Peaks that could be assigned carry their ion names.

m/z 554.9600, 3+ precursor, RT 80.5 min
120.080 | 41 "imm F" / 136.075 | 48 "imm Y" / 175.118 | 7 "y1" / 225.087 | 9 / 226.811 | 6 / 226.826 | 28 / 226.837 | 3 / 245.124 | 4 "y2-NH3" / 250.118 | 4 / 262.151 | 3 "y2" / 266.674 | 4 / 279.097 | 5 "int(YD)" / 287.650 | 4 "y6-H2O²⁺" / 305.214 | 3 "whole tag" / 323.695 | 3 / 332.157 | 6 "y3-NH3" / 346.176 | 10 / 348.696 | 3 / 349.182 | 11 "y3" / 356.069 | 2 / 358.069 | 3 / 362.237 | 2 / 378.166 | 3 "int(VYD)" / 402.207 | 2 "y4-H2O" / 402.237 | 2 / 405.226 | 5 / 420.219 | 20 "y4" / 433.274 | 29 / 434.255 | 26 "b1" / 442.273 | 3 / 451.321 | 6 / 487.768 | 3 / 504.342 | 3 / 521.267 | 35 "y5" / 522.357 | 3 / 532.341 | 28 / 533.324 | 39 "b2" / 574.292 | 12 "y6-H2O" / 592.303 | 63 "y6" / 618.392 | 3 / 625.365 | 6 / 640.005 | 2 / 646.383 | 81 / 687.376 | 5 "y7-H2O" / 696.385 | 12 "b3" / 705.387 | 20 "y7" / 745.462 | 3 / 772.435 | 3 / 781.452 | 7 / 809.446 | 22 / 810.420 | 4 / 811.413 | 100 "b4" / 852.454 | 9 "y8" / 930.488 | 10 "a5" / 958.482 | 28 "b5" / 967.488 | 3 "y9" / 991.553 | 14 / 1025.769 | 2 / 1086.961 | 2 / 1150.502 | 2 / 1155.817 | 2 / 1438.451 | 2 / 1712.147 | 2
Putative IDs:
  (+304.21)-EVYDFLATASSR, 99%
Modified residues: a TMTpro tag on the N-terminus | Chemical formula: C68[13C]7H116N16[15N]2O24 | Calculated mass: 1661.8585 Da | Intensity explained: 62% | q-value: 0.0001 | Source protein: Aconitate hydratase A (leuC, Q6MJJ3) | Residues: 120-131 | Precursor neutral mass: 1661.858 Da | Residues whose order the peaks leave open: none

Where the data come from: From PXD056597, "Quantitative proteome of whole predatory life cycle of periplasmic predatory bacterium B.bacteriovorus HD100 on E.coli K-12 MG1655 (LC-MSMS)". The analysed material came from Bdellovibrio bacteriovorus HD100. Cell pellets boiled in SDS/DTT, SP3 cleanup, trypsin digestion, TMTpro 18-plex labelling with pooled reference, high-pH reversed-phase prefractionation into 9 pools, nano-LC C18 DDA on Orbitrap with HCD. Conditions of this sample: strain: HD100 and K-12 MG1655; material: cell pellet; genotype: wild type; medium: Ca/HEPES buffer. enzyme=trypsin. Instrument of acquisition: Orbitrap Fusion Lumos.